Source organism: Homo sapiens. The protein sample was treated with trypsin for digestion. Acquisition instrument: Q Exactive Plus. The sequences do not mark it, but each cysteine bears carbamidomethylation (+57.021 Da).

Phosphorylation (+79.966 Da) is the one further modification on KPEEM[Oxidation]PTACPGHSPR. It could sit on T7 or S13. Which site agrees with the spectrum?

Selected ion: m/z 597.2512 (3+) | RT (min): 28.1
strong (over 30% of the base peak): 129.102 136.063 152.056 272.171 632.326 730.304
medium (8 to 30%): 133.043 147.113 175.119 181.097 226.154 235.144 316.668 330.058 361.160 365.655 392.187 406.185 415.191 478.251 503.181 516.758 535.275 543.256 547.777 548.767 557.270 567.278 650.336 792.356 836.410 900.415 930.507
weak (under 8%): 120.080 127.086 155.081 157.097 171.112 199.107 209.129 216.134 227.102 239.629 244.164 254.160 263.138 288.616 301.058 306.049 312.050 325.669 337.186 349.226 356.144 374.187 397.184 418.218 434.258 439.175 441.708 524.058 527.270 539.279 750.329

Position of the modification: S13. Written out: KPEEM[Oxidation]PTACPGHS[Phospho]PR. S13 accounts for y6^2 at 365.655, y6 at 730.304 and b8 at 900.415, which T7 cannot do.

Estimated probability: 99%
Interpreted peaks:
127.086: int. PG-CO
133.043: imm. C(cam)
155.081: int. PG
171.112: int. PT-CO
175.119: y1
181.097: int. PT-H2O
199.107: int. PT
209.129: b2-NH3
226.154: b2
227.102: int. PE
239.629: y4-H3PO4^2
254.160: y2-H2O
272.171: y2
288.616: y4^2
316.668: y6-H3PO4^2
337.186: b3-H2O
356.144: int. PEE
365.655: y6^2
406.185: b7-H2O^2
415.191: b7^2
439.175: y3
441.708: b8-H2O^2
478.251: y4-H3PO4
503.181: int. PEEM[Oxidation]
535.275: y5-H3PO4
567.278: b5-CH4SO
632.326: y6-H3PO4
730.304: y6
792.356: y7-H3PO4
836.410: b8-CH4SO
900.415: b8